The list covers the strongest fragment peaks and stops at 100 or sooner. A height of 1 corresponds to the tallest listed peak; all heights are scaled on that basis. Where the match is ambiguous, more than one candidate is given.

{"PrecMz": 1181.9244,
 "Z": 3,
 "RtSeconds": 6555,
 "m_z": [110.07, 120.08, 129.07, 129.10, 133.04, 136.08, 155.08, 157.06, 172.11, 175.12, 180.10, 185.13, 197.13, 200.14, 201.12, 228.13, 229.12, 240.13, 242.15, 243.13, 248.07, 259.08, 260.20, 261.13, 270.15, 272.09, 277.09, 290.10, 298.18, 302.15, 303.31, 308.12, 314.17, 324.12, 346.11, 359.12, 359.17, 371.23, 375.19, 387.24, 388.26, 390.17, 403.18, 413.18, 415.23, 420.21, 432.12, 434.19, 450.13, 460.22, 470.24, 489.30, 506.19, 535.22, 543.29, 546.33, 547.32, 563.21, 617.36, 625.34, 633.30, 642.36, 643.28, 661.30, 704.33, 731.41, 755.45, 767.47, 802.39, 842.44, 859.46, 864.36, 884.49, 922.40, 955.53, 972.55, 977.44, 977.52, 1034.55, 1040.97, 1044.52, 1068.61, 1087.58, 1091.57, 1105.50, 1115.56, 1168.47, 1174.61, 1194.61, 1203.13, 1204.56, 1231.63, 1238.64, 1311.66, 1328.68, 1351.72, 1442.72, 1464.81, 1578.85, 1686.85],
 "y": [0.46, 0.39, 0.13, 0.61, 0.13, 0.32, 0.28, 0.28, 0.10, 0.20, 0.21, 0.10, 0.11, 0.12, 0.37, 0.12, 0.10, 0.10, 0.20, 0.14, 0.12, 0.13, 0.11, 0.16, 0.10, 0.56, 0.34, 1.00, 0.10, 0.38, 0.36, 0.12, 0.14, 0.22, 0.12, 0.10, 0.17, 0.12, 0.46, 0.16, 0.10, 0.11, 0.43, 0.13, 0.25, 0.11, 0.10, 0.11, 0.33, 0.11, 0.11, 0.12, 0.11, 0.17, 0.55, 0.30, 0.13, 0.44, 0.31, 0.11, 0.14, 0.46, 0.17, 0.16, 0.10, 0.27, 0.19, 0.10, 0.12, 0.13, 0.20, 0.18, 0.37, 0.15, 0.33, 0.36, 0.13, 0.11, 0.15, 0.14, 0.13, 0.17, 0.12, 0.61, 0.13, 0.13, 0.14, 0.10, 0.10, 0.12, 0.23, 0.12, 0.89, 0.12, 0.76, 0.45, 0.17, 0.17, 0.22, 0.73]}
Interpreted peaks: 175.12: y1+ +R, 547.32: y5+, 977.52: y9+, 1034.55: y10+ +G, 1091.57: y11+ +G, 1238.64: y12+ +F, 1351.72: y13+ +L, 1464.81: y14+ +L, 1578.85: y15+ +N, 1311.66: y24++, 324.12: b3+ +[Gln->pyro-Glu]-QDP, 661.30: b6+ +LSH, 922.40: b8+ +FN, 1168.47: b10+ +MD, 643.28: b6-H2O+, 633.30: a6+, 298.18: internal PLS, 110.07: immonium H, 120.08: immonium F
First choice: [Gln->pyro-Glu]-QDPLSHFNMDTLLMTTHNLLFGGTETVGTTLR, very likely
Chemical formula: C155H243N41O50S2
Calculated monoisotopic mass: 3542.7174 Da
Error: +9.6 ppm
Cleavages seen: 13 of 31
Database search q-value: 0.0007
Protein match: Cytochrome P450 2F2 (Cyp2f2, P33267)
Position in protein: 277-308
Order not fixed by the main ion series: Q1-P3, L4-H6, F7-N8, M9-D10, T11-H17, T24-V27, G28-L31

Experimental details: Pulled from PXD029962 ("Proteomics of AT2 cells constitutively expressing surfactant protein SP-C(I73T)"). Sample species: Mus musculus. Sample conditions: strain: C57BL/6J; material: isolated lung alveolar type 2 cells; genotype: wild type (WT/CreERT). The proteins were cleaved with trypsin. Peptides were fragmented with HCD and the spectra were recorded on Q Exactive HF.